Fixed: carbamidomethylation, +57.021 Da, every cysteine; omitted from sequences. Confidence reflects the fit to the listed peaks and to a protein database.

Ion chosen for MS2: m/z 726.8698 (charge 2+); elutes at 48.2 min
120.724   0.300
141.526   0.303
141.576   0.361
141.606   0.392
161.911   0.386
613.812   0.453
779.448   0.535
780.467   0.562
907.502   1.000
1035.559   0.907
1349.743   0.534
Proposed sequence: ASMQQQQQLASAR[+6.0201], 90%
Formula: C51[13C]6H99N21O21S
Theoretical neutral mass: 1451.7246 Da
Precursor mass error: +0.3 ppm
Intensity explained: 43%
Marked peaks:
- y7, 779.448
- y8, 907.502
- y9, 1035.559

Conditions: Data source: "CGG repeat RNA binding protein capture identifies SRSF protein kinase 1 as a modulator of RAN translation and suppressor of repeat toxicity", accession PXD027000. Sample from Homo sapiens. Enzymatic digestion was performed using trypsin. Acquisition details: instrument Orbitrap Fusion, fragmentation HCD.